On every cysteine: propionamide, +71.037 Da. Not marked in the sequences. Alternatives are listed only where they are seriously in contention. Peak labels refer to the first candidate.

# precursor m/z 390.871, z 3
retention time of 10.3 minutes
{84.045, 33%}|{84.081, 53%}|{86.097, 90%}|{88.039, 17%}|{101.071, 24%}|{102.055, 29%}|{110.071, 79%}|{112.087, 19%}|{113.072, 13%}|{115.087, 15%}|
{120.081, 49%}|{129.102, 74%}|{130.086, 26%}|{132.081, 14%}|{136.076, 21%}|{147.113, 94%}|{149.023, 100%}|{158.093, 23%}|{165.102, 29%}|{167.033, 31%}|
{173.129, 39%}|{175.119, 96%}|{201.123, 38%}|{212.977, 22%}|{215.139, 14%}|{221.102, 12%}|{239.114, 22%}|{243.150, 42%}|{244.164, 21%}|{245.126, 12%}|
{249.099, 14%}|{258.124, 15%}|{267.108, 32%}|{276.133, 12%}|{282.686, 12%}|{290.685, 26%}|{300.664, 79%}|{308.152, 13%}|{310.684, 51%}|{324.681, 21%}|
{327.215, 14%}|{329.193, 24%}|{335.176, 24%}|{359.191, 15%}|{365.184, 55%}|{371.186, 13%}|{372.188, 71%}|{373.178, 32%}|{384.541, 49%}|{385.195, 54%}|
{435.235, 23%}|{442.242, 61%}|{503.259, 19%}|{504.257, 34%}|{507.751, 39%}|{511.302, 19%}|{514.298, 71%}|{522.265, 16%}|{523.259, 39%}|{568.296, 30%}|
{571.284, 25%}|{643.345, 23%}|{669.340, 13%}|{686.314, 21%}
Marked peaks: y1+ at 175.12, y3+ at 329.19, y3++ at 165.10, y4++ at 243.15, y5++ at 300.66, y6++ at 365.18, y9++ at 507.75, b3+ at 327.22, b4+ at 442.24, b5+ at 571.28, b6+ at 686.31, y1-NH3+ at 158.09, parent-NH3+++ at 385.20, imm E-H2O at 84.05, imm L/I at 86.10, imm D at 88.04, imm E at 102.06, imm R-NH3 at 112.09
Potential peptides:
1. RGLDEDRGPR - confident, 99%
Theoretical neutral mass: 1169.5901 Da
Share of listed intensity explained: 34%
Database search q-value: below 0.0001
Residues whose order the peaks leave open: G2-L3, G8-P9

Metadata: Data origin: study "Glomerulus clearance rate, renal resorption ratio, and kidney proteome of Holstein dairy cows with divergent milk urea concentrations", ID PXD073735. Species of origin: Bos taurus. Sample conditions: strain: German Holstein; material: kidney cortex and medulla; medium: total mixed ration, 15% crude protein. Protein digestion was performed with trypsin. Instrument for these spectra: Q Exactive HF.